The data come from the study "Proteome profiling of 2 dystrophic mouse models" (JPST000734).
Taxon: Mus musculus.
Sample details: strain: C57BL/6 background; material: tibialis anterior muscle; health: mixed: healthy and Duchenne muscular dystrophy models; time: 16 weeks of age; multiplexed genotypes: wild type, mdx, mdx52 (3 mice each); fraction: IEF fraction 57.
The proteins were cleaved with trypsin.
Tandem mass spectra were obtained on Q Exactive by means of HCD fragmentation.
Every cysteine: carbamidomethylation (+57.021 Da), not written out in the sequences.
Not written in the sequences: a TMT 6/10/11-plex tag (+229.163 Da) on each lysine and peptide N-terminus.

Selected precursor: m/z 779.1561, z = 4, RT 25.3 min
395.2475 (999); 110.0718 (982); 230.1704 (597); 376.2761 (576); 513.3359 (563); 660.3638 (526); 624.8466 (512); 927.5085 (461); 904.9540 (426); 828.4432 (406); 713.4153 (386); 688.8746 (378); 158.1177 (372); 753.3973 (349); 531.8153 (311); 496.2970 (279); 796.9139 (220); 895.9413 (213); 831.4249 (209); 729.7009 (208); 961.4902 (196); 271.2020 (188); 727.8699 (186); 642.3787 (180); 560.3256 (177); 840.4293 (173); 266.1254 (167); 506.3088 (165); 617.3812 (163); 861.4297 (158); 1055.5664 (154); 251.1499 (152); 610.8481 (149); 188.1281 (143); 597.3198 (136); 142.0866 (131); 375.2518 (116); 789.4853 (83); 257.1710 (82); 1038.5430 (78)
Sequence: KSDTTAGEAGESSELHQVDAEHK
Conf.: 99%
Chemical formula: C122[13C]12H216N33[15N]3O48
Calculated mass: 3112.5881 Da
Bonds covered: 19 of 22
Source protein: EH domain-binding protein 1-like protein 1 (Ehbp1l1, Q99MS7)
Position in protein: 401-423
Species: Mus musculus
Measured neutral mass: 3112.595 Da
Order taken from the database: K1-D3
Explained peaks: 376.2761 -> y1, 513.3359 -> y2, 257.1710 -> y2 2+, 642.3787 -> y3, 713.4153 -> y4, 828.4432 -> y5, 927.5085 -> y6, 1055.5664 -> y7, 789.4853 -> b3, 395.2475 -> b3 2+, 496.2970 -> b5 2+, 531.8153 -> b6 2+, 560.3256 -> b7 2+, 624.8466 -> b8 2+, 660.3638 -> b9 2+, 688.8746 -> b10 2+, 753.3973 -> b11 2+, 796.9139 -> b12 2+, 840.4293 -> b13 2+, 904.9540 -> b14 2+, 961.4902 -> b15 2+, 729.7009 -> b17 3+, 1038.5430 -> y7-NH3, 831.4249 -> b13-H2O 2+, 895.9413 -> b14-H2O 2+, 251.1499 -> internal LH, 266.1254 -> internal HQ, 110.0718 -> immonium H, 230.1704 -> intact tag